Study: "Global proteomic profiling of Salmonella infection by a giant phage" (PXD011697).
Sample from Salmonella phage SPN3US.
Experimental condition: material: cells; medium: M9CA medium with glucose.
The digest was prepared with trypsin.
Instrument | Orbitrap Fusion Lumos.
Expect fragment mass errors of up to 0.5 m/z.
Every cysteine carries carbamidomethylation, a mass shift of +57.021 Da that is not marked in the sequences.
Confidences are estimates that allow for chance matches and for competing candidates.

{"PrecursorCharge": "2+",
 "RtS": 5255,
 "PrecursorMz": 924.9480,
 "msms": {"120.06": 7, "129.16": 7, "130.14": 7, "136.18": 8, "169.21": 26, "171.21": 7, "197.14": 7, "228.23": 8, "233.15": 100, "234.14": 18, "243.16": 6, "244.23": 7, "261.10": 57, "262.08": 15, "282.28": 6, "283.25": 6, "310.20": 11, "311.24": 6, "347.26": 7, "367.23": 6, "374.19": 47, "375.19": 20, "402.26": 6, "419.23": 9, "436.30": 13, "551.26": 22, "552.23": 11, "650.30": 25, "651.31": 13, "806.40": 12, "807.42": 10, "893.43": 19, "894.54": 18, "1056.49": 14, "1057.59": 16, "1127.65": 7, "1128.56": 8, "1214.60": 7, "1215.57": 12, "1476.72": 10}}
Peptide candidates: {"M[Oxidation]IIGGFSAYSGVVDW[Dioxidation]AK": 0.85}
Chemical formula: C84H125N19O26S; Theoretical neutral mass: 1847.8764 Da; Precursor mass error: +2.7 ppm; Matched intensity: 60%; Bonds covered: 10 of 16; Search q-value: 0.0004; Order not shown by the fragments: M1-I2, G4-F6, G11-V12, W15-K17
Labelled peaks:
- y3, 436.30
- y4, 551.26
- y5, 650.30
- y7, 806.40
- y8, 893.43
- y9, 1056.49
- y10, 1127.65
- y11, 1214.60
- b2, 261.10
- b3, 374.19
- y1-H2O, 129.16
- y1-NH3, 130.14
- y3-NH3, 419.23
- b2-H2O, 243.16
- a2, 233.15
- imm. Y, 136.18
- y5 isotope, 651.31